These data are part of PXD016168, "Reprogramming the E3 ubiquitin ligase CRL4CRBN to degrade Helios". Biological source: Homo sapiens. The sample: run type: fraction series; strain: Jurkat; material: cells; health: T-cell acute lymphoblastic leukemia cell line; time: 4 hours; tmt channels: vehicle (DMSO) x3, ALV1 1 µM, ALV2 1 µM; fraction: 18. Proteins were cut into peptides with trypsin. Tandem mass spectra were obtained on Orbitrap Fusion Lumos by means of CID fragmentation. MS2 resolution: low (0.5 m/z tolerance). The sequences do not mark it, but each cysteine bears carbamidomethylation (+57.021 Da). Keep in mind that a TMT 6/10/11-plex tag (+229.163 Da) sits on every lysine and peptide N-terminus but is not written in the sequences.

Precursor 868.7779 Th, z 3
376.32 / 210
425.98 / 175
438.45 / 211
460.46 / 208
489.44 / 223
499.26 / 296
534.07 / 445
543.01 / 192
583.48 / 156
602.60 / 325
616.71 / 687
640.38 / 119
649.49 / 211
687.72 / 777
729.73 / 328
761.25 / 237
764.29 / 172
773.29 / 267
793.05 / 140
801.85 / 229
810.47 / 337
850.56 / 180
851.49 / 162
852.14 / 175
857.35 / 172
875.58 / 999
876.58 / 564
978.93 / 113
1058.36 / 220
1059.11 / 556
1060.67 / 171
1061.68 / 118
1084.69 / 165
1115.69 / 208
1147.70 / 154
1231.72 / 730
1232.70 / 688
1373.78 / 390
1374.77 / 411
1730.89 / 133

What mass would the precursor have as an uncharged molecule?
The neutral mass is 2603.312 Da, from (m/z − 1.00728) × 3.

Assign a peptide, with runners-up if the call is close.
SEHGPISFFPESGQPECLK
Posterior probability: 99%
Runners-up: none in contention

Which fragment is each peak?
875.58 → y5
687.72 → y10 2+
1231.72 → b9
1232.70 → b9 13C
616.71 → b9 2+
876.58 → y5 13C
1374.77 → y10 13C
1373.78 → y10
729.73 → b11 2+
773.29 → b12 2+
761.25 → y11 2+
801.85 → b13 2+
489.44 → y2
1058.36 → b17 2+
438.45 → y5 2+
649.49 → y3
376.32 → y1
460.46 → b7-H2O 2+
543.01 → b8 2+
850.56 → b6
425.98 → b6 2+
1060.67 → y7
1084.69 → b8
583.48 → b3
1147.70 → y8
640.38 → b4
1061.68 → y7 13C
978.93 → b16 2+

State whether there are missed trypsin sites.
No, none.

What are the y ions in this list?
y1, y2, y3, y5, y7, y8, y10 and y11.

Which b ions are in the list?
b3, b4, b6, b8, b9, b11, b12, b13, b16 and b17.